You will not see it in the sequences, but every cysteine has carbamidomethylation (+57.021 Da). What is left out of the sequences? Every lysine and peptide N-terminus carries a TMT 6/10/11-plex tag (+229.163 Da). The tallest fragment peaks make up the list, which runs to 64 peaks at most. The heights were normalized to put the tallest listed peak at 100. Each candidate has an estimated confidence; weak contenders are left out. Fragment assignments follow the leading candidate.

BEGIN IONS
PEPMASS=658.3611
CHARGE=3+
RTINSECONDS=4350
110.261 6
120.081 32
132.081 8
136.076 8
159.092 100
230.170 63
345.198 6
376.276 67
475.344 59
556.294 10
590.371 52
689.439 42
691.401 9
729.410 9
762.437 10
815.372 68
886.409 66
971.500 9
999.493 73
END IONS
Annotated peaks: {"159.092": "Imm-W", "230.170": "tag ion", "345.198": "b1", "376.276": "y1", "475.344": "y2", "556.294": "b4", "590.371": "y3", "689.439": "y4", "815.372": "b7", "886.409": "b8", "971.500": "a9", "999.493": "b9"}
Interpretation: DGPGGSDALWVVDVK
Confidence: 0.99
Not ruled out: -
Mods: only the fixed ones
Chemical formula: C83[13C]8H143N19[15N]2O27
Precursor mass error: -2.9 ppm
Backbone bonds with an ion: 9 of 14
Species: Danio rerio
Observed mass: 1972.061 Da
Order taken from the database: G2-G4, G5-D7, W10-V11

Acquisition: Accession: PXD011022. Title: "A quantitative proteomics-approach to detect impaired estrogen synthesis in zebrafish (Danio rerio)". Sample from Danio rerio. Sample details: material: testis; time: 21 days exposure. The proteins underwent trypsin digestion. Spectrometer: Q Exactive.